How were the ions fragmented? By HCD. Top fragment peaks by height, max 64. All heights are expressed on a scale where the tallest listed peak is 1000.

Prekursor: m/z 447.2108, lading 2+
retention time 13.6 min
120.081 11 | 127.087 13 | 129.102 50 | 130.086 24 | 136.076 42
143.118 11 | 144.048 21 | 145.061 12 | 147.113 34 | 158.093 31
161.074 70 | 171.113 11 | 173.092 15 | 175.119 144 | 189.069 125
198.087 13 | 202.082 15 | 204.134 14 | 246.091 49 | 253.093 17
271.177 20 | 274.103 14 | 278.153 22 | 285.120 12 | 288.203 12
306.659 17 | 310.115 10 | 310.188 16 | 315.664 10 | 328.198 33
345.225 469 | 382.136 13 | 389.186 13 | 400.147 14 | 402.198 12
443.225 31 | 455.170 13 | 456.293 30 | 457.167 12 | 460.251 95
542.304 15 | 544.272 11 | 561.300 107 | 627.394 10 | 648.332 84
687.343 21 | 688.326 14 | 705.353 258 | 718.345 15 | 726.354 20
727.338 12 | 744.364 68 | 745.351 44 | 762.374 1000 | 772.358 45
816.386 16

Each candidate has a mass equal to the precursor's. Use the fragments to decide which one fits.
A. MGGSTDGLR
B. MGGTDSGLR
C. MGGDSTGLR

A, which is MGGSTDGLR.

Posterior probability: 0.99
Peak labels:
143.118 → internal GL-CO
145.061 → internal GS
158.093 → y1-NH3+
161.074 → a2+
171.113 → internal GL
175.119 → y1+
189.069 → b2+
202.082 → internal GGS
246.091 → b3+
271.177 → y2-NH3+
274.103 → internal TDG
288.203 → y2+
315.664 → y6-H2O++
328.198 → y3-NH3+
345.225 → y3+
443.225 → y4-NH3+
460.251 → y4+
544.272 → y5-NH3+
561.300 → y5+
648.332 → y6+
687.343 → y7-H2O+
688.326 → y7-NH3+
705.353 → y7+
744.364 → y8-H2O+
745.351 → y8-NH3+
762.374 → y8+